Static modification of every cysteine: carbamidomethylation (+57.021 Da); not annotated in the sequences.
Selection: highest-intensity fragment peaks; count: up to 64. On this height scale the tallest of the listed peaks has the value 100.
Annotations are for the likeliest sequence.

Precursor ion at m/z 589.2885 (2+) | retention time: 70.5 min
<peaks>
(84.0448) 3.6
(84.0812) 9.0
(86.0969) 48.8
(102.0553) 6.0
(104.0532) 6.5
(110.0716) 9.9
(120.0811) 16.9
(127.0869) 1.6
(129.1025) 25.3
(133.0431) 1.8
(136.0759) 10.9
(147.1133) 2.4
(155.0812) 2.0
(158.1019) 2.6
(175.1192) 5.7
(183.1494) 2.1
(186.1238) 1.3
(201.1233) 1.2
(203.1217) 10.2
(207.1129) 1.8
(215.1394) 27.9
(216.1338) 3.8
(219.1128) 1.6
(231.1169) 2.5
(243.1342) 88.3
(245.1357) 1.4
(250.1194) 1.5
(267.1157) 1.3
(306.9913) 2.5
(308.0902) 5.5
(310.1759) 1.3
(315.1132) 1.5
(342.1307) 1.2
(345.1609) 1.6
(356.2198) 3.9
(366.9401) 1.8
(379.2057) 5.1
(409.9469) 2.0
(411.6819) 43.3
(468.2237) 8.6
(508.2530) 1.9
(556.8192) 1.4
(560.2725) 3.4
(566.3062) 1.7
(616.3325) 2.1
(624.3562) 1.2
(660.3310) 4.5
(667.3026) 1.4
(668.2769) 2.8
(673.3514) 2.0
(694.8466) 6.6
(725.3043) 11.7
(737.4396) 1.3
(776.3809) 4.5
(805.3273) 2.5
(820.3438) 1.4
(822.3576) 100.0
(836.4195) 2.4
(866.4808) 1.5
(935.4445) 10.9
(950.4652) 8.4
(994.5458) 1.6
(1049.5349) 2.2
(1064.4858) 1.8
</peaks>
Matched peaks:
* 175.1192 = y1
* 379.2057 = y3
* 508.2530 = y4
* 668.2769 = y5
* 725.3043 = y6
* 822.3576 = y7
* 411.6819 = y7^2
* 935.4445 = y8
* 468.2237 = y8^2
* 1064.4858 = y9
* 243.1342 = b2
* 356.2198 = b3
* 805.3273 = y7-17
* 215.1394 = a2
* 127.0869 = PG-28 internal
* 155.0812 = PG internal
* 315.1132 = PGC internal
* 84.0448 = imm. E-18
* 86.0969 = imm. L/I
* 102.0553 = imm. E
* 120.0811 = imm. F
* 133.0431 = imm. C(cam)
Peptide candidates:
1. LEIPGCEGFR: 99%
Mods: only the fixed ones; Elemental formula: C51H80N14O16S; Theoretical neutral mass: 1176.5597 Da; Precursor mass error: +2.3 ppm; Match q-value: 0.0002; Residues the ladder does not order: G8-F9

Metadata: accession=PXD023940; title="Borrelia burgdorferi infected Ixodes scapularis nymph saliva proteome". Recorded for this sample: organism: Ixodes scapularis; material: saliva. Peptides were generated by digestion with trypsin. The peptides were measured on Q Exactive.